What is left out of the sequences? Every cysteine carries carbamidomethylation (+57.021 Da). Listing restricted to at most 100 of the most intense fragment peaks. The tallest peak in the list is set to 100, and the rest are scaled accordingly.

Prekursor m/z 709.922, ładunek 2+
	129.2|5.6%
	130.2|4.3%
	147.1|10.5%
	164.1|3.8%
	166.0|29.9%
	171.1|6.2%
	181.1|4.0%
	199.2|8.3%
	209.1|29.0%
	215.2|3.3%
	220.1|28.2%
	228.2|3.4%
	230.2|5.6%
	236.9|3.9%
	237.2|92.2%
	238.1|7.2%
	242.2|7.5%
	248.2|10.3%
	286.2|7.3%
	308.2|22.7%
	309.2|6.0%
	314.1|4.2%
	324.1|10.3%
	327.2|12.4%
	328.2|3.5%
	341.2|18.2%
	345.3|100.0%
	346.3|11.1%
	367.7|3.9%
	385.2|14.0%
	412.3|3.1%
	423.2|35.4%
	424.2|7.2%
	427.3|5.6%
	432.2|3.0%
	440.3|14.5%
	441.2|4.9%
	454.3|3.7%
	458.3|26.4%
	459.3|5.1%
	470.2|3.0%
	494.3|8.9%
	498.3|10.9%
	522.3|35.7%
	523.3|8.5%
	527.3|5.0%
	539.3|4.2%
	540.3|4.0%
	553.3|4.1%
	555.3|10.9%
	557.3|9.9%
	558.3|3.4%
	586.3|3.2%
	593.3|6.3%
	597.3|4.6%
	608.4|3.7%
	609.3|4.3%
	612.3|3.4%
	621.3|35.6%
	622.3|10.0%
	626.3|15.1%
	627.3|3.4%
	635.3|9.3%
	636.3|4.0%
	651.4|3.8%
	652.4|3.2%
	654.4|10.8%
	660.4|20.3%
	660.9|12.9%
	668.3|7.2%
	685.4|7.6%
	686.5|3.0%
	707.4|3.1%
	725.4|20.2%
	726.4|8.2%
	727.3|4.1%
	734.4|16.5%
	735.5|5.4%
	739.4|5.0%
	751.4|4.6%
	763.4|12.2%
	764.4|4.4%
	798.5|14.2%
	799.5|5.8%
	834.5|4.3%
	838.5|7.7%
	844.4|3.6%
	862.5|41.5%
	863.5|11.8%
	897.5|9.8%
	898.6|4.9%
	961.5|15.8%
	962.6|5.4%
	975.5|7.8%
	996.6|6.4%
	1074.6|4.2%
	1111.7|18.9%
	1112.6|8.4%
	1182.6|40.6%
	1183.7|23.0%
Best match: VHADVVIQVLPTK (very high)
Modifications: none | Bond coverage: 12 of 12 | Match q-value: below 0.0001 | Species: Trichodesmium erythraeum | Observed mass: 1417.829 Da | Stretches of unproven order: none
Identified fragments:
147.1	y1
209.1	a2
220.1	b2-17
230.2	y2-18
237.2	b2
248.2	y2
308.2	b3
327.2	y3-18
345.3	y3
423.2	b4
424.2	b4 M+1
440.3	y4-18 or y8-18^2
458.3	y4
459.3	y4 M+1
494.3	a5
522.3	b5
523.3	b5 M+1
539.3	y5-18
557.3	y5
558.3	y5 M+1
593.3	a6
621.3	b6
622.3	b6 M+1
660.4	y12^2
685.4	y6
686.5	y6 M+1
734.4	b7
735.5	b7 M+1
798.5	y7
799.5	y7 M+1
834.5	a8
844.4	b8-18
862.5	b8
863.5	b8 M+1
897.5	y8
898.6	y8 M+1
961.5	b9
962.6	b9 M+1
996.6	y9
1074.6	b10
1111.7	y10
1112.6	y10 M+1
1182.6	y11
1183.7	y11 M+1

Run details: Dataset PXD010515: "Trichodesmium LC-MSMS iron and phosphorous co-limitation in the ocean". Taxonomy: Trichodesmium erythraeum IMS101. Experimental condition: strain: IMS101. Digestion protease: trypsin. The mass spectrometer was Orbitrap Fusion. Fragments were measured at unit resolution, so match them within 0.5 m/z.